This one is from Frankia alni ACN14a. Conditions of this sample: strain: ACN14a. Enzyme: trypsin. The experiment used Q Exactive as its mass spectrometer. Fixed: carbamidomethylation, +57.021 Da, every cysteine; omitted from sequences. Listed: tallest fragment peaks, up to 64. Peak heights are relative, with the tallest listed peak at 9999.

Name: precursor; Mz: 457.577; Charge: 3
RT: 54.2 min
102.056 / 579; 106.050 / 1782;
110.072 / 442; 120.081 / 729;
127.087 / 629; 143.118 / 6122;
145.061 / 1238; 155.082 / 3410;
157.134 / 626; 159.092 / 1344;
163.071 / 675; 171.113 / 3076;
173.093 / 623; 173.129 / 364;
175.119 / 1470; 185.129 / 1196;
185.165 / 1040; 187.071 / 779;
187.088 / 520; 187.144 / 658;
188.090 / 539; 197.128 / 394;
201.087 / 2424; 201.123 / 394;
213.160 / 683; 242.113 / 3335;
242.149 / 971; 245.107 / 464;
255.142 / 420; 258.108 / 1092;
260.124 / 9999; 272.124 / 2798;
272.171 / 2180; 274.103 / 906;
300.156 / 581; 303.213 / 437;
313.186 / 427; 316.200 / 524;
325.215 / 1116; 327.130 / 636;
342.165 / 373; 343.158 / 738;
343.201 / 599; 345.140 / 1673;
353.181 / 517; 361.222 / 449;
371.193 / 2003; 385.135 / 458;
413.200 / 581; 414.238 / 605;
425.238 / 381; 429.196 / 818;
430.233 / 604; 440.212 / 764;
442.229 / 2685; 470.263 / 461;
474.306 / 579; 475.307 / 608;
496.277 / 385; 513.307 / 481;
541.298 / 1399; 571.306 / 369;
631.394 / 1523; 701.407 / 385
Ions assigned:
y1 +S: 106.050
y2 +G: 163.071
y3 +P: 260.124
b2 +AV: 171.113
b3 +A: 242.149
b4 +E: 371.193
b5 +A: 442.229
b6 +V: 541.298
y2-H2O: 145.061
y3-H2O: 242.113
b4-H2O: 353.181
a2: 143.118
a4: 343.201
a5: 414.238
a6: 513.307
int(PG-CO): 127.087
int(PG): 155.082
int(AL-CO): 157.134
int(AE-CO): 173.093
int(LS-CO): 173.129
int(AL): 185.129
int(VL-CO): 185.165
int(GE): 187.071
int(AE): 201.087
int(LS): 201.123
int(VL): 213.160
int(GEA): 258.108
int(AEA): 272.124
int(SGE): 274.103
int(VAE): 300.156
int(SGEA): 345.140
imm(E): 102.056
Peptide: AVAEAVLSGEALPGS, firm
Modified residues: none; Chemical formula: C59H99N15O22; Share of listed intensity explained: 72%; Bond coverage: 8 of 14; Source protein: Transcriptional regulatory protein PdtaR (FRAAL4619, Q0RGX5); Taxon: Frankia alni; Measured neutral mass: 1369.709 Da